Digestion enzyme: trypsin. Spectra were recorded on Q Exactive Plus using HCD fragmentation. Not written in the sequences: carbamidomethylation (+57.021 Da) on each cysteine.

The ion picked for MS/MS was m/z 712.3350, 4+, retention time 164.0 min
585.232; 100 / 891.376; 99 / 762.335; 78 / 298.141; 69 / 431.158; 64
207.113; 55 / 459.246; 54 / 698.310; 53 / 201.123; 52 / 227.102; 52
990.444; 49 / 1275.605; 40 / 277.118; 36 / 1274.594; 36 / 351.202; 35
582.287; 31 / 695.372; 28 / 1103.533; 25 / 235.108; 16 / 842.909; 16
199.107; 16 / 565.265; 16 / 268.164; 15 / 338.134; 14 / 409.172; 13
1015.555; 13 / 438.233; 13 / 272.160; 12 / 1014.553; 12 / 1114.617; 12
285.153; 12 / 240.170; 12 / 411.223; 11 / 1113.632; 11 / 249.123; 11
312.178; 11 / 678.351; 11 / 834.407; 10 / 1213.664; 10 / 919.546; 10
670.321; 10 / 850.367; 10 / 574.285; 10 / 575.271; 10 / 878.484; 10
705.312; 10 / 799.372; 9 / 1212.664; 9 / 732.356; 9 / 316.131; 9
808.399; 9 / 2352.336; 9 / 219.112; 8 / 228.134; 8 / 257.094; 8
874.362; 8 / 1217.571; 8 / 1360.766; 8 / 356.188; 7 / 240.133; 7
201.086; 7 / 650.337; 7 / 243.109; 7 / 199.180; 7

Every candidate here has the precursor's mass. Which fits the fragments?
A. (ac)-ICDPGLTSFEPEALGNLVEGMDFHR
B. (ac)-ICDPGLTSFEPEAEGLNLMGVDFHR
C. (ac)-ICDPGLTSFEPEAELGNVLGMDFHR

Option: A; peptide: (ac)-ICDPGLTSFEPEALGNLVEGMDFHR. Matches among the b and y ions: 15 for A, 8 for B and 10 for C.

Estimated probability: 0.90
Ions assigned: {"b5": 585.232, "y7": 891.376, "y6": 762.335, "int PEA": 298.141, "b3": 431.158, "int SF-CO": 207.113, "y3": 459.246, "b6": 698.310, "int EP": 227.102, "y8": 990.444, "y11 isotope": 1275.605, "int FE": 277.118, "y11": 1274.594, "int PEALGN": 582.287, "y9": 1103.533, "int SF": 235.108, "y15^2": 842.909, "int EP-CO": 199.107, "int PGL": 268.164, "int GLT": 272.160, "int LGN": 285.153, "int PEAL": 411.223, "int FE-CO": 249.123, "y2": 312.178, "a6": 670.321, "y5": 705.312, "b7": 799.372, "b2": 316.131, "int NL": 228.134, "y10": 1217.571, "int EA": 201.086}